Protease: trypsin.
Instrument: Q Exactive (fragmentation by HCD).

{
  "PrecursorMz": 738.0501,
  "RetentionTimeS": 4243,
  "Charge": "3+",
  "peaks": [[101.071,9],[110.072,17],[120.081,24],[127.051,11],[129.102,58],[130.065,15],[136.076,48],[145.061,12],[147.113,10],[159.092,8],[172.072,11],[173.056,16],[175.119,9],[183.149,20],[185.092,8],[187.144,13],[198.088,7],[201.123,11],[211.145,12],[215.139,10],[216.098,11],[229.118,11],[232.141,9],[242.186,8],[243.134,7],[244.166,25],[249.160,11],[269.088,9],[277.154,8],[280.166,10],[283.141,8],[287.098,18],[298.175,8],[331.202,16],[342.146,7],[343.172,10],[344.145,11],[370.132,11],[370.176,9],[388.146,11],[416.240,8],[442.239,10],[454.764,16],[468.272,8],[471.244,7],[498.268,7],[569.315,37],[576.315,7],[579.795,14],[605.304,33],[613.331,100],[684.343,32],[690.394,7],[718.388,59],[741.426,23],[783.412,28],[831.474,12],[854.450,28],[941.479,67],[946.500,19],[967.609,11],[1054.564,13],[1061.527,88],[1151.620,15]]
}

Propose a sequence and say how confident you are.
RADVYLLDDPLSAVDTHVGR
Estimated probability: 0.99

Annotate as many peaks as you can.
y(1) (175.119), y(2) (232.141), y(4) (468.272), y(5) (569.315), y(6) (684.343), y(7) (783.412), y(8) (854.450), y(9) (941.479), y(9)++ (471.244), y(10) (1054.564), y(11) (1151.620), y(11)++ (576.315), b(3) (343.172), b(4) (442.239), b(5) (605.304), b(6) (718.388), b(7) (831.474), b(7)++ (416.240), b(8) (946.500), b(9) (1061.527), b(10)++ (579.795), a(6) (690.394), internal PL-CO (183.149), internal LS (201.123), internal PL (211.145), internal LD (229.118), internal YL-CO (249.160), internal YL (277.154), internal PLS-H2O (280.166), internal PLS (298.175), internal LDD (344.145), Imm-H (110.072), Imm-Y (136.076)

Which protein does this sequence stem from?
Uncharacterized protein, isoform C (CG10441, X2JAE9), residues 481 to 500 (shared; other genes: 1).

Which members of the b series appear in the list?
b3, b4, b5, b6, b7, b8, b9 and b10.

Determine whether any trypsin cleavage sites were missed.
1 found, after R1.